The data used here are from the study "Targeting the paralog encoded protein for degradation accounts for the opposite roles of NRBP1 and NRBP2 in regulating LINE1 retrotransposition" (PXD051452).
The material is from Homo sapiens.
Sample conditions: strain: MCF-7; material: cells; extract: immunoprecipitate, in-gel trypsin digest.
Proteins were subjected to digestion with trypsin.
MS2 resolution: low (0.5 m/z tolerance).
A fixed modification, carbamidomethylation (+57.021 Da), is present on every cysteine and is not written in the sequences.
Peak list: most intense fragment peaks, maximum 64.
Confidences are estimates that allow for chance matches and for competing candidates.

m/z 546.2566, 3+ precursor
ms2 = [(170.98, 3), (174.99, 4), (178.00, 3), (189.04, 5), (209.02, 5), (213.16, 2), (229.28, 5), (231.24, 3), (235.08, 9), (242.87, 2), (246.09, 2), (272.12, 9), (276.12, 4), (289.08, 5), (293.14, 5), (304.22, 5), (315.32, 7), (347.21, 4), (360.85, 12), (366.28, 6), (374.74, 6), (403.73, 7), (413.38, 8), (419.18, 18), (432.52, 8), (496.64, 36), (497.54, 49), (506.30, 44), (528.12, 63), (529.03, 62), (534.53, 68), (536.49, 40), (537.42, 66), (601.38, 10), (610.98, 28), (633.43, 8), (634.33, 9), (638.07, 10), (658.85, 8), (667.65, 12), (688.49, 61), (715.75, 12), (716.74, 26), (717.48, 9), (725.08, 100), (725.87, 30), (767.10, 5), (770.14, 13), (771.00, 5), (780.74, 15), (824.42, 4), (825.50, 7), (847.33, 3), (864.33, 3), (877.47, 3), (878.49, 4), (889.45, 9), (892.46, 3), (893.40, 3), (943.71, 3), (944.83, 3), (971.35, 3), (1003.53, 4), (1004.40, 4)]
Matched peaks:
174.99: y1
272.12: y2
419.18: y3
506.30: y4
634.33: y5
374.74: y6^2
432.52: y7^2
610.98: y10^2
667.65: y11^2
725.08: y12^2
189.04: b2
304.22: b3
889.45: b8
1003.53: b9
715.75: y12-H2O^2
170.98: b2-H2O
276.12: a3
Best match: STDLNKDDNQSFPR
Est. probability: 99%
Modified residues: none; Formula: C67H105N21O27; Theoretical neutral mass: 1635.7489 Da; Precursor error: -0.6 ppm; Backbone bonds with an ion: 10 of 13; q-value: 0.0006; Protein match: Synaptotagmin-like protein 2 (SYTL2, Q9HCH5)